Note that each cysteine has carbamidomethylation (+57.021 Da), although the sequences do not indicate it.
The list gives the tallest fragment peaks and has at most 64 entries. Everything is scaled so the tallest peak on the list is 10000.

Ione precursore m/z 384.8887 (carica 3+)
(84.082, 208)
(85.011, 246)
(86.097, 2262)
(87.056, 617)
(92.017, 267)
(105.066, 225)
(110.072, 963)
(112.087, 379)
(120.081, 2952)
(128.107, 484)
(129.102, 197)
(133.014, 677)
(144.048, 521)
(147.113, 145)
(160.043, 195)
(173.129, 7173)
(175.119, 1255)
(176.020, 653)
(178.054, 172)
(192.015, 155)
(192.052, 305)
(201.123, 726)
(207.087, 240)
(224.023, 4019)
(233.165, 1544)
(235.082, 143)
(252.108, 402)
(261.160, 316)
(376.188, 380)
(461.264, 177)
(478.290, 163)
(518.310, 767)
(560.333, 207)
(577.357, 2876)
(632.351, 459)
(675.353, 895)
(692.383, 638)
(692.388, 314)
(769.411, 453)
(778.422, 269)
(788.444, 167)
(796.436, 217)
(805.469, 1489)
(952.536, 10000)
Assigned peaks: 175.119 -> y1 +R; 478.290 -> y3 +FR; 577.357 -> y4 +V; 692.383 -> y5 +D; 805.469 -> y6 +L; 952.536 -> y7 +F; 201.123 -> b2 +SI; 461.264 -> y3-NH3; 560.333 -> y4-NH3; 675.353 -> y5-NH3; 788.444 -> y6-NH3; 173.129 -> a2; 233.165 -> internal IF-CO; 261.160 -> internal IF; 376.188 -> internal FLD; 86.097 -> immonium L/I; 112.087 -> immonium R-NH3; 120.081 -> immonium F
Putative peptide: SIFLDVFRR
Match probability: 0.99
Other contenders: n/a
PTMs: none
Chemical formula: C54H85N15O13
Calculated mass: 1151.6451 Da
Explained intensity: 72%
Bonds covered: 6 of 8
Protein's organism: Nematostella vectensis

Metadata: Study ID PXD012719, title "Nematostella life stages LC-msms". The biological material was derived from Nematostella vectensis. Enzyme used for proteolysis: trypsin. The spectra were recorded on Q Exactive. Peaks come from MaxQuant's processed lists, in which most multiply charged fragments are given as 1+.